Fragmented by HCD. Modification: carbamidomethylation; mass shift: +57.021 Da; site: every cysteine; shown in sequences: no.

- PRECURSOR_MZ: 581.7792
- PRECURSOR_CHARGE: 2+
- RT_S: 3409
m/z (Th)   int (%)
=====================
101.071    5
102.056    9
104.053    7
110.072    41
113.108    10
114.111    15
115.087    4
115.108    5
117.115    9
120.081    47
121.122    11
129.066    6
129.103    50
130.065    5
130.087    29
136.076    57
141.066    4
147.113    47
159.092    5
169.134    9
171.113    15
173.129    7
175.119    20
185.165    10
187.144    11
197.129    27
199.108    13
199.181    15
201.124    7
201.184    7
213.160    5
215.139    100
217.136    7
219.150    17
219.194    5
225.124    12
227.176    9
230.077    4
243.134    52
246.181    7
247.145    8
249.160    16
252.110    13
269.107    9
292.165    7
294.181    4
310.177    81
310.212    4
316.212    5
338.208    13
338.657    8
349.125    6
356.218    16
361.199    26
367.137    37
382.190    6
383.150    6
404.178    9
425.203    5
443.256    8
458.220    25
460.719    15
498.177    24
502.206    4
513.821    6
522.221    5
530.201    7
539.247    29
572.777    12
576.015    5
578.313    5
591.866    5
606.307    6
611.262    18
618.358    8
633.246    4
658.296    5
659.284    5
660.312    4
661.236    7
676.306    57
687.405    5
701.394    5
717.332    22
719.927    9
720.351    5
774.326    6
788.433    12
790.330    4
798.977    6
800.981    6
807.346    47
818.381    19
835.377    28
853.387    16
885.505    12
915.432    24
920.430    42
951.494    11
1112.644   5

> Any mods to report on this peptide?
No reportable modification.

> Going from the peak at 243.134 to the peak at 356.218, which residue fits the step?
That is a gap of 113.084, so it matches leucine or isoleucine (L/I) (residue mass 113.084).

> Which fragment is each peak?
* 147.113 = y1 +K
* 310.177 = y2 +Y
* 425.203 = y3 +D
* 539.247 = y4 +N
* 676.306 = y5 +H
* 338.657 = y5^2
* 807.346 = y6 +M
* 404.178 = y6^2
* 920.430 = y7 +L
* 460.719 = y7^2
* 243.134 = b2 +EL
* 356.218 = b3 +L
* 853.387 = b7
* 129.103 = y1-18
* 130.087 = y1-17
* 292.165 = y2-18
* 522.221 = y4-17
* 658.296 = y5-18
* 659.284 = y5-17
* 225.124 = b2-18
* 338.208 = b3-18
* 606.307 = b5-18
* 720.351 = b6-18
* 835.377 = b7-18
* 102.056 = a1
* 215.139 = a2
* 572.777 = precursor-18^2
* 199.181 = int LL-28
* 227.176 = int LL
* 230.077 = int ND
* 252.110 = int HN
* 269.107 = int MH
* 367.137 = int HND
* 382.190 = int LMH
* 383.150 = int MHN
* 498.177 = int MHND
* 530.201 = int HNDY
* 104.053 = immonium M
* 110.072 = immonium H
* 136.076 = immonium Y

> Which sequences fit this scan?
ELLMHNDYK (prob. 99%)

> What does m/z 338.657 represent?
The signal at m/z 338.657 is annotated y5^2: the last 5 residues (HNDYK), charge 2+.